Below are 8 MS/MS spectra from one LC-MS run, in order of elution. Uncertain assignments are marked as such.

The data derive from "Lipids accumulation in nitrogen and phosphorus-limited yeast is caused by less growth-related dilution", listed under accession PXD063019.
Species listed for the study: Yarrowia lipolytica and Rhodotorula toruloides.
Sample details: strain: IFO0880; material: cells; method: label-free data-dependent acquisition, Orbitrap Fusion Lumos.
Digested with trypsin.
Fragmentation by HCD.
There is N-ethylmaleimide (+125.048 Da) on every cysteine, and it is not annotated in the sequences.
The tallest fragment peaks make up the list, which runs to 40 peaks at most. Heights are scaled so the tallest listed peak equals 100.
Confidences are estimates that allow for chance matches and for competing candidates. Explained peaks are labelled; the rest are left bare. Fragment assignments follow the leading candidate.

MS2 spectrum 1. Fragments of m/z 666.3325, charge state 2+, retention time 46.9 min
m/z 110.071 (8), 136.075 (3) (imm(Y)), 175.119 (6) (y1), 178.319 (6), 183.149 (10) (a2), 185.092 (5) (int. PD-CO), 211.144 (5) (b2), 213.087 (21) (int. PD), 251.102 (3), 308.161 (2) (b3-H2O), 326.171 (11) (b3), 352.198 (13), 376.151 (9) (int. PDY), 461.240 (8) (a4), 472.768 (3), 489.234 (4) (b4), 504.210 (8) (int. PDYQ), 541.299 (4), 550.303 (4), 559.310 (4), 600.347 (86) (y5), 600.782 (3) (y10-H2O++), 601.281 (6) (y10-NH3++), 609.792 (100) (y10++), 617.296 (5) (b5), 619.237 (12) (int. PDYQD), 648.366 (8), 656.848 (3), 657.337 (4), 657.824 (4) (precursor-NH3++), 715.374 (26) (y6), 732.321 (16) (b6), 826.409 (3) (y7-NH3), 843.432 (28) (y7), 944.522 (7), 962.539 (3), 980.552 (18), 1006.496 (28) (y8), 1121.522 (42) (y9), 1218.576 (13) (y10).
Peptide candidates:
- LPDYQDPTNLR [99%]
Mass error: -1.0 ppm
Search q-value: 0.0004
Observed mass: 1330.650 Da
Residues whose order the peaks leave open: P7-L10

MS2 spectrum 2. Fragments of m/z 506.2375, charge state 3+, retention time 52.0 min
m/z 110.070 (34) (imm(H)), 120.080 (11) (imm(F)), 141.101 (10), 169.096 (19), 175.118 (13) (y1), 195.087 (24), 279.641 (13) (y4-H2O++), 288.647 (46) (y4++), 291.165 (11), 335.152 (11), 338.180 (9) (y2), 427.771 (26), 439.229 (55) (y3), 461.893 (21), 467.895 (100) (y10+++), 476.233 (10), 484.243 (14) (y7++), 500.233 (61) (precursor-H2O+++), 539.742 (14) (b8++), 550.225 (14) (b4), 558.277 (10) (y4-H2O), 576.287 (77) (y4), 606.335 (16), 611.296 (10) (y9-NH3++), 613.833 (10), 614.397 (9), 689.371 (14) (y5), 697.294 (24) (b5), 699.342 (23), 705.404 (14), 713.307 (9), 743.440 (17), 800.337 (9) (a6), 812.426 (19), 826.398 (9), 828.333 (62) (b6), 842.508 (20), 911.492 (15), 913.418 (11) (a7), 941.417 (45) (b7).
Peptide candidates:
- DYRDFMIHTYR [99%]
Mass error: -1.5 ppm
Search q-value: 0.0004
Observed mass: 1515.691 Da
Residues whose order the peaks leave open: Y2-D4
Another precursor seems to contribute: GHVNVVVIGHVDSGK, charge 3, m/z 506.28; its peaks: 195.087 is b2; 291.165 is y3; 606.335 is b6; 699.342 is y7; 705.404 is b7; 812.426 is y8; 911.492 is y9

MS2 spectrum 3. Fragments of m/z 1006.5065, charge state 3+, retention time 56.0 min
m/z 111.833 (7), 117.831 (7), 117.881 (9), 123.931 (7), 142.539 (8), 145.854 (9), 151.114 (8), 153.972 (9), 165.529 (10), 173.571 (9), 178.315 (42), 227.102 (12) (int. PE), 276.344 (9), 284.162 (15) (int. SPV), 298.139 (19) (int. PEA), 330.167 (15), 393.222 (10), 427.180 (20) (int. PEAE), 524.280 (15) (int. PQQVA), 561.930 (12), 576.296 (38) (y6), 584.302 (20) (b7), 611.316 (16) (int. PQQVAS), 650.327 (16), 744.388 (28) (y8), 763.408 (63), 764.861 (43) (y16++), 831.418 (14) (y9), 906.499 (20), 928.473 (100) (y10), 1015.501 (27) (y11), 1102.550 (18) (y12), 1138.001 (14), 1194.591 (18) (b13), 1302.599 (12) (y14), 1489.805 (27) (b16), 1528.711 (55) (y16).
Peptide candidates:
- ASSPVAAPQQVASPVVPEAESSPSPAPSASSK [90%]
Mass error: -0.4 ppm
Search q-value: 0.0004
Source protein: BY PROTMAP: gi|472585966|gb|EMS23508.1| GYF domain containing protein [Rhodosporidium toruloides NP11] gi|647395636|emb|CDR37217.1| RHTO0S02e12134g1_1 [Rhodosporidium toruloides] (FGENESH: predicted gene_5.163, A0A0K3CDT5)
Residues: 806-837
Observed mass: 3016.498 Da
Residues whose order the peaks leave open: A1-A7, P8-S13, P14-V16, P17-E18, A19-E20, P25-A26, P27-K32

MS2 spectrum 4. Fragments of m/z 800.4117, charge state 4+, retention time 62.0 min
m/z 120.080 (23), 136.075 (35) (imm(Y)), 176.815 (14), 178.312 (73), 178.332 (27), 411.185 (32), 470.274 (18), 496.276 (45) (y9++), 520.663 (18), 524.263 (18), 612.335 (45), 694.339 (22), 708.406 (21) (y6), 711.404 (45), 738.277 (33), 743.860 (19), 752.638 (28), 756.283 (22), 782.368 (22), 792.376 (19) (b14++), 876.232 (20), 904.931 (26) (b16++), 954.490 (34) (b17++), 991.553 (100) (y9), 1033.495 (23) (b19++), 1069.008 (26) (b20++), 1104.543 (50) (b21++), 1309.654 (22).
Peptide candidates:
- RSNSETITQGMIHQPQVSAAAPVSSIAVYR [60%]
Observed mass: 3197.618 Da

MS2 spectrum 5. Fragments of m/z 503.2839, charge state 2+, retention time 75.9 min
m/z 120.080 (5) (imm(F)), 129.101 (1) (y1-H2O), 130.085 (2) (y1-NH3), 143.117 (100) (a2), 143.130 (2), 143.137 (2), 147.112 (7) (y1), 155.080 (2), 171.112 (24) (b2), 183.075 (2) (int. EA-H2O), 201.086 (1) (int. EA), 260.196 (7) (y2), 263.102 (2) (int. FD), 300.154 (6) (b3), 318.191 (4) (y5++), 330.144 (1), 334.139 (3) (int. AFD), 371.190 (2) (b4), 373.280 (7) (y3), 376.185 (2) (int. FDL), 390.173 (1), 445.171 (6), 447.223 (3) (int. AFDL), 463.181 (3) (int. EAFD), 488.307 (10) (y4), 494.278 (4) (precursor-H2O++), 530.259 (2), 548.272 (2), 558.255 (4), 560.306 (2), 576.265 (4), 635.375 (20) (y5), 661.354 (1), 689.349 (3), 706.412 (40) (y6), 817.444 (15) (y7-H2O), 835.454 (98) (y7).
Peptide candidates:
- GIEAFDLLK [99%]
Mass error: -1.0 ppm
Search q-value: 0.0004
Observed mass: 1004.553 Da
Residues whose order the peaks leave open: G1-I2

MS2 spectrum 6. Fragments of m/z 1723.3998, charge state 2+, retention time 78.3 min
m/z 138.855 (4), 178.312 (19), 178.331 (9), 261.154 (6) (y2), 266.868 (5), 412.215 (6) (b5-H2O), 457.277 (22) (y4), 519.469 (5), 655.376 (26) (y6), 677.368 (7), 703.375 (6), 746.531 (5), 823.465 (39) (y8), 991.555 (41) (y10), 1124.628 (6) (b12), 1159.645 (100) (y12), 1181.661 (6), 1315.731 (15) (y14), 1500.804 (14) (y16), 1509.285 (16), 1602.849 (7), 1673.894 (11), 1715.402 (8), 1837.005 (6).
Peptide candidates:
- GATVTPSAVLNLTEQQYATGQGVPAPAPAPTPVNK [90%]
Mass error: -1.1 ppm
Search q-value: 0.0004
Observed mass: 3444.785 Da
Residues whose order the peaks leave open: G1-L12, T13-T19, G20-Q21, G22-V23, P24-A25, P26-A27, P28-A29, P30-T31, P32-V33, N34-K35

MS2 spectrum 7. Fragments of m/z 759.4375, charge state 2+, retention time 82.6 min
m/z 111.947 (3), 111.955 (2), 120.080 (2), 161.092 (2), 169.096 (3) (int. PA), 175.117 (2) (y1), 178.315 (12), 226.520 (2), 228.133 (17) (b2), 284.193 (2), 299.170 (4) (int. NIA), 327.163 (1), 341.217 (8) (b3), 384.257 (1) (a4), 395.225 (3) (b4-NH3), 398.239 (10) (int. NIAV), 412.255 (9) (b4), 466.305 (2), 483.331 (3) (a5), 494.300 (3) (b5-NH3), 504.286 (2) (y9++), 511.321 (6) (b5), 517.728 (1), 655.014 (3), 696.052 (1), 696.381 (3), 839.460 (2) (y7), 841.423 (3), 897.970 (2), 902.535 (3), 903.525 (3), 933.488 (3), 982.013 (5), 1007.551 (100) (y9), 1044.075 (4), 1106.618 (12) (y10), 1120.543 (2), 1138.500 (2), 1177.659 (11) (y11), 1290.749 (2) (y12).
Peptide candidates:
- LNIAVPAYLSTLSR [90%]
Mass error: -0.6 ppm
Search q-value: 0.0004
Source protein: BY PROTMAP: gi|472584877|gb|EMS22452.1| dTDP-4-dehydrorhamnose reductase [Rhodosporidium toruloides NP11] gi|647400988|emb|CDR46904.1| RHTO0S13e03136g1_1 [Rhodosporidium toruloides] (FGENESH: predicted gene_18.22, A0A0K3CSJ7)
Residues: 84-97
Observed mass: 1516.860 Da
Residues whose order the peaks leave open: L1-N2, P6-A7, Y8-S13

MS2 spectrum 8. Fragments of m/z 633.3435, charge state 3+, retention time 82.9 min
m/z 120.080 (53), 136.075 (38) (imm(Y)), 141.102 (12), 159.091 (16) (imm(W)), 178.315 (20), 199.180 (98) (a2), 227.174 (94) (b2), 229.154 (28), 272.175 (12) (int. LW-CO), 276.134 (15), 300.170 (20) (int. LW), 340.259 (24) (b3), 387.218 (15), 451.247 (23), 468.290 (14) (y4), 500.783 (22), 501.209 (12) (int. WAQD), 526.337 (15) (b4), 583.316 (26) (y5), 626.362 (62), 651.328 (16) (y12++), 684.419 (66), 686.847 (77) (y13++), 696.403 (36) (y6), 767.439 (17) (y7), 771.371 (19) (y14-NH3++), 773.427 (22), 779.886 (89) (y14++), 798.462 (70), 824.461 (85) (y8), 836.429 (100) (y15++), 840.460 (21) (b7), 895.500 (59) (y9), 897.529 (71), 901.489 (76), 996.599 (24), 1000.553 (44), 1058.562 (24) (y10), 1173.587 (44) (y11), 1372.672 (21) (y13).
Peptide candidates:
- LLLWAQDYAGALDAHLK [99%]
Mass error: -0.6 ppm
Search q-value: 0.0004
Observed mass: 1897.009 Da
Residues whose order the peaks leave open: A14-K17
Another precursor seems to contribute: RVLAGEFQVVNPWLLR, charge 3, m/z 633.03; its peaks: 626.362 is b6; 684.419 is y5; 773.427 is b7; 798.462 is y6; 897.529 is y7; 901.489 is b8; 996.599 is y8; 1000.553 is b9